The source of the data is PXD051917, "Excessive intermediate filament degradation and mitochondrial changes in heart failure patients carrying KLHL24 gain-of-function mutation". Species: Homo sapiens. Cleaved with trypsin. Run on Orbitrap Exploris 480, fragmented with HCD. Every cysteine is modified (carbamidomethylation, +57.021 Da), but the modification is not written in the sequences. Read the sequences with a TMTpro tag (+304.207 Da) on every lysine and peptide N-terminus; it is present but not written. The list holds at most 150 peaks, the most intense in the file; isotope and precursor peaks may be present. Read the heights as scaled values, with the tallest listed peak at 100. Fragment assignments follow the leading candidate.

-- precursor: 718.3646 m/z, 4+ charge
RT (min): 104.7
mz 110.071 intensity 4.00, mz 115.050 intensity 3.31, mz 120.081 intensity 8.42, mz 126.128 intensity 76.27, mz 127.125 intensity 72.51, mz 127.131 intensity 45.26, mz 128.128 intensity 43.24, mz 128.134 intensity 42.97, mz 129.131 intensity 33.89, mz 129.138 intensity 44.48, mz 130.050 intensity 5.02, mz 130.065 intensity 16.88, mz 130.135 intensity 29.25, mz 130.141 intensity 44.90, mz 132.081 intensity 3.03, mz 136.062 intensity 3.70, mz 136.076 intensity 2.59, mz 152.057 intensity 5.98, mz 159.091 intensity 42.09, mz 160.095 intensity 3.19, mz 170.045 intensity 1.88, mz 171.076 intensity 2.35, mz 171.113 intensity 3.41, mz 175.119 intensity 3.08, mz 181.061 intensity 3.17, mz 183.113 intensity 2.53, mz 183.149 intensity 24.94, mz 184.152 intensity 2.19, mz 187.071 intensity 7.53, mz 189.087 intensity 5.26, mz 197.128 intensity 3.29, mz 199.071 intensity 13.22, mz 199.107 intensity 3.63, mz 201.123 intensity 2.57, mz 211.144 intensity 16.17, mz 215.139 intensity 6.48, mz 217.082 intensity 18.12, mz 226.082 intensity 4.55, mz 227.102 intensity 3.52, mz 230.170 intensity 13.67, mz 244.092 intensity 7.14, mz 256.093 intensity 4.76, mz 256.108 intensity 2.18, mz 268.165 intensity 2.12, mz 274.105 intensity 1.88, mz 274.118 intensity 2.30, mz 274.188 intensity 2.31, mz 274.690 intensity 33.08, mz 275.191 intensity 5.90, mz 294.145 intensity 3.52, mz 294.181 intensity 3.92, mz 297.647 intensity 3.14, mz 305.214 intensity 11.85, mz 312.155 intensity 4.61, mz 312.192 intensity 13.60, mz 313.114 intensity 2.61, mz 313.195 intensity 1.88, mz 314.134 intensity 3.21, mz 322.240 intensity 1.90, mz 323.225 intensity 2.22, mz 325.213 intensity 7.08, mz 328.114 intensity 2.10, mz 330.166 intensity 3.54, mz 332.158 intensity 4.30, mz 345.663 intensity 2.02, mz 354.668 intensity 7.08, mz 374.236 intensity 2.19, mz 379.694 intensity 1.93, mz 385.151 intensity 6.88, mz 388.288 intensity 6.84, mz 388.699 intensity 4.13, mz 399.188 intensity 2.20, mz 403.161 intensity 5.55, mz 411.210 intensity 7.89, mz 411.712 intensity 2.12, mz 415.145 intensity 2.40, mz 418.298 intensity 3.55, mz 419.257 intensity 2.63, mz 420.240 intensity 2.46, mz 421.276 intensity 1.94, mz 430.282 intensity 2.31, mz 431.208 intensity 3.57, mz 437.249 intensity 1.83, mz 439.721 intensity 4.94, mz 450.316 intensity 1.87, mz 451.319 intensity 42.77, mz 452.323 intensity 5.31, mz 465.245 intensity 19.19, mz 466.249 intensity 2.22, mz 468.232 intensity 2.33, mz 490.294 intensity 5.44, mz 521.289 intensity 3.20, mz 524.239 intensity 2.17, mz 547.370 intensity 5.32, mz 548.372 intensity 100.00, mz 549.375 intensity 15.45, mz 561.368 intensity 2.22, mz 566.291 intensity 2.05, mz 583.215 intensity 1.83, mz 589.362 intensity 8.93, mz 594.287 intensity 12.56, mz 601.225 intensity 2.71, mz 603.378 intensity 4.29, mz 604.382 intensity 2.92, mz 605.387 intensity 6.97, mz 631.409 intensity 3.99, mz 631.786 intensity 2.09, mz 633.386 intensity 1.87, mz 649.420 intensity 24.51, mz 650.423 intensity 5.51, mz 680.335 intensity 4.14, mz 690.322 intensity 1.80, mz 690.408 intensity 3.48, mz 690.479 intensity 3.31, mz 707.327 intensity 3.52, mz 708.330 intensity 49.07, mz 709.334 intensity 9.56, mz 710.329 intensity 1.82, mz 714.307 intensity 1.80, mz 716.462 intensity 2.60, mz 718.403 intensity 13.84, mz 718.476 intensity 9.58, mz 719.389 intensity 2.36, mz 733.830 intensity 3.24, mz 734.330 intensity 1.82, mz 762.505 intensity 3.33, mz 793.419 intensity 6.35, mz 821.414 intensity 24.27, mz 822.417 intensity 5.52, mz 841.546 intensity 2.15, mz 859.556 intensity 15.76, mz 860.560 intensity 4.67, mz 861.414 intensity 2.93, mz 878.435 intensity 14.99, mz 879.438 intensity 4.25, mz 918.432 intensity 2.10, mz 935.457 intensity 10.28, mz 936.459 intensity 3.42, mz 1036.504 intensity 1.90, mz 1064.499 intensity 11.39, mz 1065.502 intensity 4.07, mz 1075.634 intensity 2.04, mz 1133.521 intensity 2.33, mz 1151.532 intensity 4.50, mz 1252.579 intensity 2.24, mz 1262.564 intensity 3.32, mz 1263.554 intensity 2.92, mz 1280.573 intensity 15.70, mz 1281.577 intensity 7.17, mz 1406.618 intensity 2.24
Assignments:
451.319  y1 +K
548.372  y2 +P
274.690  y2 2+
649.420  y3 +T
325.213  y3 2+
762.505  y4 +I
859.556  y5 +P
430.282  y5 2+
1075.634  y7 +SE
465.245  b1 +C
594.287  b2 +E
708.330  b3 +N
821.414  b4 +L
878.435  b5 +G
935.457  b6 +G
1064.499  b7 +E
1151.532  b8 +S
1280.573  b9 +E
631.409  y3-H2O
841.546  y5-H2O
421.276  y5-H2O 2+
690.322  b3-H2O
861.414  b5-NH3
918.432  b6-NH3
1133.521  b8-H2O
1262.564  b9-H2O
437.249  a1
566.291  a2
680.335  a3
793.419  a4
1036.504  a7
1252.579  a9
115.050  GG internal
171.113  LG internal
183.113  IS-H2O internal
183.149  PI-CO internal
187.071  GE internal
189.087  ES-CO internal
197.128  IT-H2O internal
199.071  ES-H2O internal
199.107  TP internal
201.123  IS internal
211.144  PI internal
215.139  IT internal
217.082  ES internal
226.082  EN-H2O internal
227.102  EP internal
244.092  EN internal
256.093  GES-H2O internal
256.108  WS-H2O internal
274.105  GES internal
274.118  WS internal
294.181  PIT-H2O internal
312.155  SEI-H2O internal
312.192  PIT internal
314.134  SEP internal
330.166  SEI internal
385.151  SEW-H2O internal
403.161  SEW internal
159.091  imm. W
305.214  intact tag
126.128  tag reporter
127.125  tag reporter
127.131  tag reporter
128.128  tag reporter
128.134  tag reporter
129.131  tag reporter
129.138  tag reporter
130.135  tag reporter
130.141  tag reporter
160.095  imm. W 13C
184.152  PI-CO internal 13C
275.191  y2 2+ 13C
313.195  PIT internal 13C
452.323  y1 13C
466.249  b1 13C
549.375  y2 13C
650.423  y3 13C
709.334  b3 13C
822.417  b4 13C
860.560  y5 13C
879.438  b5 13C
936.459  b6 13C
1065.502  b7 13C
1281.577  b9 13C
First choice: CENLGGESEWSEISEPITPK, 99%
Molecular formula: C112[13C]14H198N26[15N]4O43S; Monoisotopic mass: 2869.4301 Da; Intensity explained: 82%; Bond coverage: 15 of 19; Protein match: Titin (TTN, Q8WZ42); Residues: 31828-31847; Species: Homo sapiens; Residues the ladder does not order: W10-I13, S14-E15